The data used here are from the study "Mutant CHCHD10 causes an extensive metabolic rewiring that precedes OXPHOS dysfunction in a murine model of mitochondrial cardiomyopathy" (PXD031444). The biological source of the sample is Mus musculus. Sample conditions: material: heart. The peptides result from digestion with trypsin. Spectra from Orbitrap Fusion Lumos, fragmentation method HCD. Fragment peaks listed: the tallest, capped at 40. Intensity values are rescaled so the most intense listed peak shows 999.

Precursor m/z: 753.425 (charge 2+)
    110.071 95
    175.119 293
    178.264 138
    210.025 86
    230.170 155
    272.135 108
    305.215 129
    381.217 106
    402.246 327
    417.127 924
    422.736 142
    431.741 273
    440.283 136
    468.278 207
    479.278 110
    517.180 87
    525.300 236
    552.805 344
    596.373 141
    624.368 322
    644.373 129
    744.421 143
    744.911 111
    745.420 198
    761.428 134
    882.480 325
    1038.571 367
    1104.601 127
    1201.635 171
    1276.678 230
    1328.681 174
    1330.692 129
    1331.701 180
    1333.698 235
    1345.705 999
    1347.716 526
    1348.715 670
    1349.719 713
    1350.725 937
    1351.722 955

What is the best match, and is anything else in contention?
* (+304.21)-YGVHTLEINR: 99%

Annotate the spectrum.
imm H 110.07, y1 175.12, y2-NH3 272.14, cleaved tag 305.22, y3 402.25, b5-H2O^2 422.74, b5^2 431.74, a1 440.28, b1 468.28, b6-H2O^2 479.28, b2 525.30, b7^2 552.81, a3 596.37, b3 624.37, y5 644.37, parent-H2O^2 744.42, parent-NH3^2 744.91, y6 745.42, b4 761.43, y7 882.48, y9 1038.57, b7 1104.60